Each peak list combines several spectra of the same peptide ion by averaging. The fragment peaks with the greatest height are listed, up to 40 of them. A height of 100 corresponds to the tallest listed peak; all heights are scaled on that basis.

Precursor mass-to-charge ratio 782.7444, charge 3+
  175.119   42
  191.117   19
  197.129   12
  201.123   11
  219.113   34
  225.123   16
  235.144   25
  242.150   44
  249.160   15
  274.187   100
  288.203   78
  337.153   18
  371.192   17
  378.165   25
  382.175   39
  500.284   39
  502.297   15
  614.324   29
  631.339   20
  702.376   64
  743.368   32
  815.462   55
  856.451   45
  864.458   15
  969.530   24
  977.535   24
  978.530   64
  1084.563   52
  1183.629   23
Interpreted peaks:
y1 175.12
y2 274.19
y4 502.30
y5 631.34
y6 702.38
y7 815.46
y8 978.53
b2 242.15
b3 371.19
b8 969.53
b2-NH3 225.12
Candidate sequences:
#1 LQELKDELGDNLYIAQ(deam)LDVR (99%)
Modified residues: deamidation on Q16
Elemental formula: C103H168N26O36
Theoretical neutral mass: 2345.2115 Da
Cleavages seen: 10 of 19
Protein: NADP-dependent 3-hydroxy acid dehydrogenase YdfG (ydfG, P39831)
Protein positions: 37-56
Stretches of unproven order: L1-Q2, L4-L8, G9-L12, L17-D18

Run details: The sample was obtained from Escherichia coli. Fragmentation by HCD.